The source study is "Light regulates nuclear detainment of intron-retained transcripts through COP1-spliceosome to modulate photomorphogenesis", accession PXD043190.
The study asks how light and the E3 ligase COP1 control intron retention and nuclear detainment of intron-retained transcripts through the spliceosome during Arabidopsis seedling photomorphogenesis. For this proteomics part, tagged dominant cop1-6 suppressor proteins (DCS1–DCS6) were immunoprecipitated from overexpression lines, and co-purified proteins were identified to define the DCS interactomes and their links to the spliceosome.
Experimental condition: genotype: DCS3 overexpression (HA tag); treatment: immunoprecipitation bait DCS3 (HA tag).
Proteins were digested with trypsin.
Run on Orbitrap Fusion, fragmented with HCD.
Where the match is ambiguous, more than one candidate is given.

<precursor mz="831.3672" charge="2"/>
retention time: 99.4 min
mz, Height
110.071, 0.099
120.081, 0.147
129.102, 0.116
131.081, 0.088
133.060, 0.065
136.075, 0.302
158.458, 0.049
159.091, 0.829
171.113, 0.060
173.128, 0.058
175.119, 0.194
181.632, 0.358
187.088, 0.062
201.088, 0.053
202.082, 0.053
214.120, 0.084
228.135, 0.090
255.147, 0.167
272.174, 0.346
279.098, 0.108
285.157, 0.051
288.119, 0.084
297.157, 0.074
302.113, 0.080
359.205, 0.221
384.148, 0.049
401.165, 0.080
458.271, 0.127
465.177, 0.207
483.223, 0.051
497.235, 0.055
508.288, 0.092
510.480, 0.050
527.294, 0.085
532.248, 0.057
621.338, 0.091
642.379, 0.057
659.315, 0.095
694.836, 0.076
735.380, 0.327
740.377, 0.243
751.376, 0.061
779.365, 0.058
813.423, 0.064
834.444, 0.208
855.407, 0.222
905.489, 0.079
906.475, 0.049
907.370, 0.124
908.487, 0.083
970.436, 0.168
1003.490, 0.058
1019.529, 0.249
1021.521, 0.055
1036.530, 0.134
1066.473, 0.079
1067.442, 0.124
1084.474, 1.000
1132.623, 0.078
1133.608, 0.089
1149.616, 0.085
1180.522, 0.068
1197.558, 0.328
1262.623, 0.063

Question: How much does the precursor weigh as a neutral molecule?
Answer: That works out to 1660.720 Da: (m/z − 1.00728) × 2.

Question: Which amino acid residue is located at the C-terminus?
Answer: Arginine, i.e. R.

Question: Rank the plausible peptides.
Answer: YDWINDDTMSFVR - 0.99

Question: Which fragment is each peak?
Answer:
  120.081 Imm-F
  136.075 Imm-Y
  159.091 Imm-W
  175.119 y(1)
  228.135 int IN
  279.098 b(2)
  302.113 int DW
  465.177 b(3)
  508.288 y(4)
  740.377 y(6)
  855.407 y(7)
  970.436 y(8)
  1067.442 y(9)-NH3
  1084.474 y(9)
  1180.522 y(10)-NH3
  1197.558 y(10)
Probably mixed in: SAEYM(+15.99)THAPLGSLNSVGGVATEINAVNYVSPR, 4+, precursor 830.91. Ions: y(2) 272.174, b(3) 288.119, y(3) 359.205, y(4) 458.271, y(5) 621.338, y(6) 735.380, y(7) 834.444, y(8) 905.489, y(9) 1019.529